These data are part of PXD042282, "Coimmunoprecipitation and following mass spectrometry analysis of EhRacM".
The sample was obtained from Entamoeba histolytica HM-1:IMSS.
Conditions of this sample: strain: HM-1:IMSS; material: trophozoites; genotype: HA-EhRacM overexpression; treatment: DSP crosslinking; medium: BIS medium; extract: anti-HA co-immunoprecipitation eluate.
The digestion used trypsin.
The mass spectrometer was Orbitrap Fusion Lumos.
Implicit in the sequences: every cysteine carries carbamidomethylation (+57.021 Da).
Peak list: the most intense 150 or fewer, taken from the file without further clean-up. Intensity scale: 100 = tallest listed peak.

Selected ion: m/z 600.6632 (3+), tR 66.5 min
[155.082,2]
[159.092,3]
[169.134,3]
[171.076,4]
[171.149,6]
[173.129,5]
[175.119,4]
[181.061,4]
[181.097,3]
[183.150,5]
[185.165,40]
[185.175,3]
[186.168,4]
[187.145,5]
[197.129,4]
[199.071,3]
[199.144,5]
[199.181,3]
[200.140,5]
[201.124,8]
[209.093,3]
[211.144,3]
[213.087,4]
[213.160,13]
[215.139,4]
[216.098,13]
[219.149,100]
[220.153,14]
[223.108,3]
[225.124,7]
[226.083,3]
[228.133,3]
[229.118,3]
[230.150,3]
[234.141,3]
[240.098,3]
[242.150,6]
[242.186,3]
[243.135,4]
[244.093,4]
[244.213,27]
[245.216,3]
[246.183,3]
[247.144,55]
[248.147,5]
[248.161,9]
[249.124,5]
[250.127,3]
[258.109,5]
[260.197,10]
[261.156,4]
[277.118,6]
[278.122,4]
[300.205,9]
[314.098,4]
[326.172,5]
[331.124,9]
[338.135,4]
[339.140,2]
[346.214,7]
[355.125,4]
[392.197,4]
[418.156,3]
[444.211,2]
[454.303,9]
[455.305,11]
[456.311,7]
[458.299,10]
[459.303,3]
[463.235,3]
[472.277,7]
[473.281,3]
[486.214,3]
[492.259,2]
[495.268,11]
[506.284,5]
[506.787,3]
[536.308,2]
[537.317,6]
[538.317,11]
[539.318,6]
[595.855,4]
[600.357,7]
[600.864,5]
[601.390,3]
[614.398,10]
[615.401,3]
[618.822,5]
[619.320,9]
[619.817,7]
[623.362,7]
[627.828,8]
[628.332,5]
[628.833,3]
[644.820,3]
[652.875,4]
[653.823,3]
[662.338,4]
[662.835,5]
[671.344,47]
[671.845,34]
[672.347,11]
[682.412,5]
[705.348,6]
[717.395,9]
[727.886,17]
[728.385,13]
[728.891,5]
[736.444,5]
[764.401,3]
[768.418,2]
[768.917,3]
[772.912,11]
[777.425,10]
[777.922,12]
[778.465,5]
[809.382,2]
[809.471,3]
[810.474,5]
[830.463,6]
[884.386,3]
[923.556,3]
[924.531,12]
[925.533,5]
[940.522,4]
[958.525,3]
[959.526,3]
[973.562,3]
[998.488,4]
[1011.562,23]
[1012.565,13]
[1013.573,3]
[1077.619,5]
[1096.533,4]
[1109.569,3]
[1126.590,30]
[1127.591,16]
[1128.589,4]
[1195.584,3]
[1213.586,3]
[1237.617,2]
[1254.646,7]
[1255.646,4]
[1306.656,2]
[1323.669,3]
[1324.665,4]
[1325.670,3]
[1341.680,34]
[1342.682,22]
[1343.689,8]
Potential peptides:
* FVVISQDSFYRPLTK | confident, 99%
Intensity explained: 65%; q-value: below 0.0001; Order not shown by the fragments: F1-V2, F9-Y10, P12-L13, T14-K15
What each peak is: 219.149 (a_2+) | 247.144 (b_2+) | 671.344 (y_11++) | 185.165 (internal VI-CO) | 1341.680 (y_11+) | 671.845 (y_11++ M+1) | 1126.590 (y_9+) | 1011.562 (y_8+) | 1342.682 (y_11+ M+1) | 727.886 (y_12++) | 1127.591 (y_9+ M+1) | 220.153 (a_2+ M+1) | 1012.565 (y_8+ M+1) | 213.160 (internal VI) | 728.385 (y_12++ M+1) | 216.098 (internal SQ) | 924.531 (y_7+) | 777.922 (y_13++ M+1) | 672.347 (y_11++ M+2) | 614.398 (y_5+) | 777.425 (y_13++) | 458.299 (y_4+) | 331.124 (internal SQD) | 248.161 (y_2+) | 619.320 (y_10-NH3++) | 201.124 (internal IS) | 627.828 (y_10++) | 1343.689 (y_11+ M+2) | 346.214 (b_3+) | 619.817 (y_10-NH3++ M+1) | 1254.646 (y_10+) | 171.149 (internal VV-CO) | 506.284 (y_8++) | 628.332 (y_10++ M+1) | 618.822 (y_10-H2O++) | 187.145 (internal LT-CO) | 248.147 (b_2+ M+1) | 199.144 (internal VV) | 183.150 (internal PL-CO) | 925.533 (y_7+ M+1) | 662.835 (b_11-H2O++) | 728.891 (y_12++ M+2) | 173.129 (internal IS-CO) | 244.093 (internal QD) | 186.168 (internal VI-CO M+1) | 1255.646 (y_10+ M+1) | 215.139 (internal LT) | 662.338 (y_11-H2O++) | 1324.665 (b_11-H2O+) | 1128.589 (y_9+ M+2) | 197.129 (internal LT-H2O) | 211.144 (internal PL) | 1323.669 (y_11-H2O+) | 1013.573 (y_8+ M+2) | 1109.569 (y_9-NH3+) | 230.150 (y_2-H2O+) | 418.156 (internal SQDS) | 1325.670 (b_11-H2O+ M+1) | 506.787 (y_8++ M+1) | 615.401 (y_5+ M+1) | 459.303 (y_4+ M+1) | 628.833 (y_10++ M+2) | 768.917 (y_13-H2O++ M+1) | 1237.617 (y_10-NH3+) | 444.211 (internal ISQD) | 768.418 (y_13-H2O++)